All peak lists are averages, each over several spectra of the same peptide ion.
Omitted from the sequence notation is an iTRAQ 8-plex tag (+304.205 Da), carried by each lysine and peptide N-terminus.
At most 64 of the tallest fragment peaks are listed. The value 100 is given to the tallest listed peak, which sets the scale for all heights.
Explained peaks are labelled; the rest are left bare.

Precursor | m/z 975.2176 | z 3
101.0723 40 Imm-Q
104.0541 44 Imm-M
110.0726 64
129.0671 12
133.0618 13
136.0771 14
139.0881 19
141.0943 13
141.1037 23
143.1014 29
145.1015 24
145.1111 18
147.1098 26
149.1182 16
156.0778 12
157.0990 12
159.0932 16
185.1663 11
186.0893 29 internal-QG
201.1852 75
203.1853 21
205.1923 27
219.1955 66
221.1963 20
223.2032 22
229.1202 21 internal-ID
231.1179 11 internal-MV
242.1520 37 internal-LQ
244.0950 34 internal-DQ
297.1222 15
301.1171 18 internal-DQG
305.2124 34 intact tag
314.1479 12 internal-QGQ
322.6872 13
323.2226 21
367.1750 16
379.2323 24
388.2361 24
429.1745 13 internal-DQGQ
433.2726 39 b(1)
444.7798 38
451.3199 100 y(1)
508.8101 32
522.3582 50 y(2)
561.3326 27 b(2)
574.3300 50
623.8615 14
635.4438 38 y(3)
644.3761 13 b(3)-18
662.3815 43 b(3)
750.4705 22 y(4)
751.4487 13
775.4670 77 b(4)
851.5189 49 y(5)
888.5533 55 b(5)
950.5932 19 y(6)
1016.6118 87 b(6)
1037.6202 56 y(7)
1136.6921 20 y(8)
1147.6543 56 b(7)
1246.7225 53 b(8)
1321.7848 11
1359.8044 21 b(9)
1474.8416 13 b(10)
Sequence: QQTILQMVIDQGQVSVTDLAK, 0.99
Theoretical neutral mass: 2922.6310 Da
Explained intensity: 58%
Bond coverage: 18 of 20
Species: Escherichia coli

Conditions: Sample from Escherichia coli. Fragmentation technique: HCD.